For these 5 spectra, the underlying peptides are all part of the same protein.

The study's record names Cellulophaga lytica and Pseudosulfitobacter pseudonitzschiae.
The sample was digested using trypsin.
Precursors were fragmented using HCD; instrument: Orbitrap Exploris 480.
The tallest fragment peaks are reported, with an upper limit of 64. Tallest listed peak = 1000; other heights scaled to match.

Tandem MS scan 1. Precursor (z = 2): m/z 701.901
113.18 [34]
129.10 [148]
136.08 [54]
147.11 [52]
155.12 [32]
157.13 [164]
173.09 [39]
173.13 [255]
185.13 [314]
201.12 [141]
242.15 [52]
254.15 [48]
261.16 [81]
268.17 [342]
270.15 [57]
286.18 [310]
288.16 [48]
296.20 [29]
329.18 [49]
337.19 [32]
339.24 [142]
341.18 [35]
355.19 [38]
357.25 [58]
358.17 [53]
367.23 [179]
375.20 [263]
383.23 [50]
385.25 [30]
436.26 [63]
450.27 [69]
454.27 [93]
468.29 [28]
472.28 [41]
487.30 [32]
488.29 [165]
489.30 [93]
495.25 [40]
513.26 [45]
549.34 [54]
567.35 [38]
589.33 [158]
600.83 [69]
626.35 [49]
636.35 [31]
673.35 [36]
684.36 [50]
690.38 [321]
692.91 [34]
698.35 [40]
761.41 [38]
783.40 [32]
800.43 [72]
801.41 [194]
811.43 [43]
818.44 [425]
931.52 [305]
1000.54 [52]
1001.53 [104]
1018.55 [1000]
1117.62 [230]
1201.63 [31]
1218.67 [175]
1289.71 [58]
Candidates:
1. LATVSIQTTINNK, confident, 99%
Annotation:
  147.11 y1 +K
  261.16 y2 +N
  375.20 y3 +N
  488.29 y4 +I
  589.33 y5 +T
  690.38 y6 +T
  818.44 y7 +Q
  931.52 y8 +I
  1018.55 y9 +S
  1117.62 y10 +V
  1218.67 y11 +T
  1289.71 y12 +A
  185.13 b2 +LA
  286.18 b3 +T
  385.25 b4 +V
  472.28 b5 +S
  129.10 y1-18
  358.17 y3-17
  673.35 y6-17
  800.43 y7-18
  801.41 y7-17
  1000.54 y9-18
  1001.53 y9-17
  600.83 y11-18^2
  636.35 y12-18^2
  268.17 b3-18
  367.23 b4-18
  454.27 b5-18
  567.35 b6-18
  157.13 a2
  357.25 a4
  173.09 int(AT)
  173.13 int(TV-28)
  201.12 int(TV)
  242.15 int(IQ)
  270.15 int(TVS-18)
  288.16 int(TVS)
  329.18 int(SIQ)

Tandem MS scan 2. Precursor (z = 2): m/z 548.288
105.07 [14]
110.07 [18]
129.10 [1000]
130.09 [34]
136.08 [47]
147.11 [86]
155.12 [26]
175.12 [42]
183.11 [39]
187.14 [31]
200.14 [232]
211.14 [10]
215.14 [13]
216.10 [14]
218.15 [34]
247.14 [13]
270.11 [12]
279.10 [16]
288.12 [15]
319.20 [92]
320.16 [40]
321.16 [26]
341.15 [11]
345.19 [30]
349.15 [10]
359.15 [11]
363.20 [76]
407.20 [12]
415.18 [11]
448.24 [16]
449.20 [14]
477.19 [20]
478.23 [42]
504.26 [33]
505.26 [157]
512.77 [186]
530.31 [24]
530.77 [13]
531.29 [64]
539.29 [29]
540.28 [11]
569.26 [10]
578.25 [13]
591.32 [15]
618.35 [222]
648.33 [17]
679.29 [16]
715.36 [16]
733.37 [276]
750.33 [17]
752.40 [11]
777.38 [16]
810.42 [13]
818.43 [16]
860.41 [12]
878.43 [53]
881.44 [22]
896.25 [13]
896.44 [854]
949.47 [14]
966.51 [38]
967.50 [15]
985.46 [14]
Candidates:
1. AKYDIGETAK, confident, 99%
Annotation:
  147.11 y1 +K
  218.15 y2 +A
  319.20 y3 +T
  448.24 y4 +E
  505.26 y5 +G
  618.35 y6 +I
  733.37 y7 +D
  896.44 y8 +Y
  512.77 y9^2 +K
  200.14 b2 +AK
  363.20 b3 +Y
  478.23 b4 +D
  591.32 b5 +I
  648.33 b6 +G
  777.38 b7 +E
  878.43 b8 +T
  949.47 b9 +A
  129.10 y1-18
  130.09 y1-17
  715.36 y7-18
  504.26 y9-17^2
  183.11 b2-17
  345.19 b3-18
  860.41 b8-18
  270.11 int(GET-18)
  279.10 int(YD)
  288.12 int(GET)
  359.15 int(GETA)
  407.20 int(KYD)
  415.18 int(DIGE)
  449.20 int(YDIG)
  136.08 immonium Y

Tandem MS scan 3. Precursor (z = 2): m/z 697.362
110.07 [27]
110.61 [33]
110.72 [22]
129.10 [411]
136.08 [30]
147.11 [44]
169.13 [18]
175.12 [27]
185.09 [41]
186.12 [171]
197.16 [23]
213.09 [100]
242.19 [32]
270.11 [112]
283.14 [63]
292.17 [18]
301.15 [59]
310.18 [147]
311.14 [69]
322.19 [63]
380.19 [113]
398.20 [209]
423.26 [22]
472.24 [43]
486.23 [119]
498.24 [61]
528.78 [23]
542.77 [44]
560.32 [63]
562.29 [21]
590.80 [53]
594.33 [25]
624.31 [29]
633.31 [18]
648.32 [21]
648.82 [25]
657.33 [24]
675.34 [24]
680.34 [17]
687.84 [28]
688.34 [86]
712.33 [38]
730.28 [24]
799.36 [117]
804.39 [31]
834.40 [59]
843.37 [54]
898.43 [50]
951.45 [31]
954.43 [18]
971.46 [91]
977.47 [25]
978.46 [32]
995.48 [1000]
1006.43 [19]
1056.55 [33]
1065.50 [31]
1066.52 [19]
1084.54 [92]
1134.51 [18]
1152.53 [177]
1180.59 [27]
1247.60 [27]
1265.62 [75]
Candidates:
1. KLSNFEDHIYK, confident, 99%
Annotation:
  147.11 y1 +K
  310.18 y2 +Y
  423.26 y3 +I
  560.32 y4 +H
  675.34 y5 +D
  804.39 y6 +E
  951.45 y7 +F
  1065.50 y8 +N
  1152.53 y9 +S
  1265.62 y10 +L
  633.31 y10^2
  242.19 b2 +KL
  834.40 b7
  971.46 b8 +H
  486.23 b8^2
  1084.54 b9 +I
  542.77 b9^2
  1247.60 b10 +Y
  624.31 b10^2
  129.10 y1-18
  292.17 y2-18
  657.33 y5-18
  1134.51 y9-18
  954.43 b8-17
  1066.52 b9-18
  1056.55 a9
  110.07 immonium H
  136.08 immonium Y

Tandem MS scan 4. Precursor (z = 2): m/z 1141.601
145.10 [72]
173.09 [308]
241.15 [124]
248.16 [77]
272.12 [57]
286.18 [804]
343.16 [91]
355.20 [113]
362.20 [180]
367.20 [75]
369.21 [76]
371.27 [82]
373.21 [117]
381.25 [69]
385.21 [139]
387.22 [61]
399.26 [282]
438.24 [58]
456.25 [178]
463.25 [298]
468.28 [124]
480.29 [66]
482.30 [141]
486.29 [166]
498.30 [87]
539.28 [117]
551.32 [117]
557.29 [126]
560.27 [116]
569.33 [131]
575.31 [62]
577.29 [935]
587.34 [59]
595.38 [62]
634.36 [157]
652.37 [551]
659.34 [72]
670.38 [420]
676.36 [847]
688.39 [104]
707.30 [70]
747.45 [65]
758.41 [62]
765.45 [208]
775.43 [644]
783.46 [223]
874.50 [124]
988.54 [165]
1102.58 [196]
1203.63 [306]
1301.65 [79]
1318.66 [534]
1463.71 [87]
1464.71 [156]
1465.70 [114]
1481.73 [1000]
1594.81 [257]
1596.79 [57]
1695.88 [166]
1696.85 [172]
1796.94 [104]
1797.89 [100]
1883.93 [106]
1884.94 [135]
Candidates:
1. TAILSTTIYDTNNVVVNTNTK, confident, 99%
Annotation:
  248.16 y2 +TK
  362.20 y3 +N
  463.25 y4 +T
  577.29 y5 +N
  676.36 y6 +V
  775.43 y7 +V
  874.50 y8 +V
  988.54 y9 +N
  1102.58 y10 +N
  1203.63 y11 +T
  1318.66 y12 +D
  1481.73 y13 +Y
  1594.81 y14 +I
  1883.93 y17 +STT
  173.09 b2 +TA
  286.18 b3 +I
  399.26 b4 +L
  486.29 b5 +S
  587.34 b6 +T
  688.39 b7 +T
  560.27 y5-17
  659.34 y6-17
  758.41 y7-17
  1463.71 y13-18
  381.25 b4-18
  468.28 b5-18
  569.33 b6-18
  670.38 b7-18
  783.46 b8-18
  145.10 a2
  371.27 a4
  1884.94 y17+i

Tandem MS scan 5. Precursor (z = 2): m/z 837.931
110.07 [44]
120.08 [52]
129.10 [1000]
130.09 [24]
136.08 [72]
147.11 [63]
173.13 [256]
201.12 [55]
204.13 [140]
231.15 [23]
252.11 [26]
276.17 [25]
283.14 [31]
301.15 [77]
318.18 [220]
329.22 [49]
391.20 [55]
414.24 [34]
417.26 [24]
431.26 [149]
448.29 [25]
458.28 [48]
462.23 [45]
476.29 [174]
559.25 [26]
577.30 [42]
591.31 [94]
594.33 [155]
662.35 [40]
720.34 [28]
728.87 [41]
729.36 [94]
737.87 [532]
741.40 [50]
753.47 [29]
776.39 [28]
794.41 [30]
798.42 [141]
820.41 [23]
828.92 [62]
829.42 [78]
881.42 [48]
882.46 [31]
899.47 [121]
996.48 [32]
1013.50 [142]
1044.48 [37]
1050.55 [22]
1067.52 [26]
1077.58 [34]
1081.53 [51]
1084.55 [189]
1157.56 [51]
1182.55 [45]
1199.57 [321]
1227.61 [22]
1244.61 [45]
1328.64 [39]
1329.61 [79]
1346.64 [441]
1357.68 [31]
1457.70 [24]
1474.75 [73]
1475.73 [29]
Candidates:
1. SIKFDANTGFYLNGK, confident, 99%
Annotation:
  147.11 y1 +K
  204.13 y2 +G
  318.18 y3 +N
  431.26 y4 +L
  594.33 y5 +Y
  741.40 y6 +F
  798.42 y7 +G
  1013.50 y9 +NT
  1084.55 y10 +A
  1199.57 y11 +D
  1346.64 y12 +F
  1474.75 y13 +K
  737.87 y13^2
  794.41 y14^2 +I
  201.12 b2 +SI
  329.22 b3 +K
  476.29 b4 +F
  591.31 b5 +D
  662.35 b6 +A
  776.39 b7 +N
  1081.53 b10 +TGF
  1244.61 b11 +Y
  1357.68 b12 +L
  129.10 y1-18
  130.09 y1-17
  301.15 y3-17
  414.24 y4-17
  577.30 y5-17
  391.20 y7-17^2
  996.48 y9-17
  1067.52 y10-17
  1182.55 y11-17
  1328.64 y12-18
  1329.61 y12-17
  1457.70 y13-17
  728.87 y13-18^2
  729.36 y13-17^2
  458.28 b4-18
  173.13 a2
  448.29 a4
  828.92 precursor-18^2
  829.42 precursor-17^2
  276.17 int(KF)
  462.23 int(KFDA)
  120.08 immonium F
  136.08 immonium Y

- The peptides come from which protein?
  Beta-galactosidase (Celly_0405, F0RIB4, Cellulophaga lytica).

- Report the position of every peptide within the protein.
  LATVSIQTTINNK (195-207), TAILSTTIYDTNNVVVNTNTK (213-233), SIKFDANTGFYLNGK (289-303), AKYDIGETAK (474-483), KLSNFEDHIYK (688-698).

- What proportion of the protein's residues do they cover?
  Coverage 8% (70/843 residues).